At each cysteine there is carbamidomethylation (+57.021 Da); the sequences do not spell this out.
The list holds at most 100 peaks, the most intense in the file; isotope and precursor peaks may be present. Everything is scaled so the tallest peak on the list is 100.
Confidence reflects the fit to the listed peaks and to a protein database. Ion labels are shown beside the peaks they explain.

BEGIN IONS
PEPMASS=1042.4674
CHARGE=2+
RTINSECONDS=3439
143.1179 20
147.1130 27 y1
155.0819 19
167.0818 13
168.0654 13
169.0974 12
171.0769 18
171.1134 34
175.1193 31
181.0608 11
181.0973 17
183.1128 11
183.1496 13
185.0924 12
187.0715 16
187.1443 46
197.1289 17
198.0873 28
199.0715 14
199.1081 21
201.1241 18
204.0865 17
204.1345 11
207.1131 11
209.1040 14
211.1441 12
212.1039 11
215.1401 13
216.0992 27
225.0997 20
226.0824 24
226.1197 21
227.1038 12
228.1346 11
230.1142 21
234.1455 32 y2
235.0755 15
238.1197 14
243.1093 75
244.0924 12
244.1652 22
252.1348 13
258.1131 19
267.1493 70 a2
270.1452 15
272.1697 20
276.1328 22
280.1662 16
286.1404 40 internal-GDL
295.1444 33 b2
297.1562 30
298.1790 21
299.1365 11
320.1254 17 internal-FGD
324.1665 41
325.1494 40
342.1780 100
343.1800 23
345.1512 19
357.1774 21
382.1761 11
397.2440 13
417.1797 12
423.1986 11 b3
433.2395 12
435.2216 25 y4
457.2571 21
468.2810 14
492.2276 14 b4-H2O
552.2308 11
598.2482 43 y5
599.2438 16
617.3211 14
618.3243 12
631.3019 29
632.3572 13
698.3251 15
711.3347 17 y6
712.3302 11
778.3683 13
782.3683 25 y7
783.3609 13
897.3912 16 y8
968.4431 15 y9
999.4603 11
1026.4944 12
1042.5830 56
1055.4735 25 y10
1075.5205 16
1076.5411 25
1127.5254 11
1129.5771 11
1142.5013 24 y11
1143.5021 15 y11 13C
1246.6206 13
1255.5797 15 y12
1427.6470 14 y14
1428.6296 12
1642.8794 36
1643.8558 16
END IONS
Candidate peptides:
1. FFQSFGDLSSADAIM[Dioxidation]SNSK, probability 90%
Modified residues: dioxidation on M15
Precursor error: -0.1 ppm
Bonds covered: 14 of 18
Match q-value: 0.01
Protein: Globin A1 (GLNA1, M3WVZ4)
Taxon: Felis catus
Residues the ladder does not order: S4-F5, G6-D7, S16-N17

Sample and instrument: In terms of species, the sample is from Felis catus. Conditions of this sample: material: brain tissue; health: healthy. Proteins were digested with trypsin. Peptides were fragmented with HCD and the spectra were recorded on Q Exactive HF.